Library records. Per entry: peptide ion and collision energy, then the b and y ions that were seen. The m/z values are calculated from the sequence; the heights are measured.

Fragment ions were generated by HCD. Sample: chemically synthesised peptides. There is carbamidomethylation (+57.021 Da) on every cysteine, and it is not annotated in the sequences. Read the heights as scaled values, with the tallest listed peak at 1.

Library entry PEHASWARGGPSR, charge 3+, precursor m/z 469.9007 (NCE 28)
    175.119; 0.04 = y1
    227.103; 0.13 = b2
    350.696; 0.01 = y7^2
    359.204; 0.01 = y3
    364.162; 0.05 = b3
    416.225; 0.04 = y4
    435.199; 0.01 = b4
    443.736; 0.02 = y8^2
    473.247; 0.03 = y5
    487.252; 0.28 = y9^2
    522.770; 0.58 = y10^2
    525.249; 0.01 = b10^2
    573.776; 0.01 = b11^2
    591.300; 1.00 = y11^2
    617.292; 0.01 = b12^2
    655.821; 0.47 = y12^2

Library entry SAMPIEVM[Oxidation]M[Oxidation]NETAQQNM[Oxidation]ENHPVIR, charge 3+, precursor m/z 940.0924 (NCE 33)
    159.076; 0.18 = b2
    175.119; 0.27 = y1
    288.203; 0.12 = y2
    290.117; 0.07 = b3
    311.195; 0.02 = y5^2
    387.170; 0.08 = b4
    387.271; 0.06 = y3
    484.324; 1.00 = y4
    563.277; 0.05 = y9^2
    621.383; 0.24 = y5
    627.306; 0.03 = y10^2
    629.296; 0.02 = b6
    691.336; 0.03 = y11^2
    726.854; 0.05 = y12^2
    735.426; 0.14 = y6
    777.378; 0.07 = y13^2
    841.899; 0.02 = y14^2
    864.469; 0.11 = y7
    898.921; 0.07 = y15^2
    972.439; 0.05 = y16^2
    1011.504; 0.06 = y8
    1045.956; 0.06 = y17^2
    1095.490; 0.04 = y18^2
    1125.547; 0.11 = y9
    1253.606; 0.07 = y10
    1265.080; 0.03 = y21^2
    1381.664; 0.07 = y11
    1452.701; 0.05 = y12
    1553.749; 0.04 = y13

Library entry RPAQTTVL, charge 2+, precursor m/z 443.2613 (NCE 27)
    132.102; 0.51 = y1
    227.132; 0.02 = b4^2
    231.170; 0.28 = y2
    254.161; 0.05 = b2
    277.656; 0.01 = b5^2
    325.198; 0.02 = b3
    328.180; 0.10 = b6^2
    332.218; 0.01 = y3
    377.714; 0.07 = b7^2
    433.266; 0.01 = y4
    453.257; 0.11 = b4
    554.305; 0.12 = b5
    655.352; 1.00 = b6
    754.421; 0.97 = b7

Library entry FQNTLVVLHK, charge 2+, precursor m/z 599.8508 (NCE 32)
    147.113; 0.29 = y1
    276.134; 0.78 = b2
    284.172; 0.63 = y2
    390.177; 0.12 = b3
    397.256; 0.39 = y3
    491.225; 0.06 = b4
    496.324; 0.42 = y4
    595.393; 0.44 = y5
    708.477; 0.30 = y6
    809.524; 0.32 = y7
    923.567; 1.00 = y8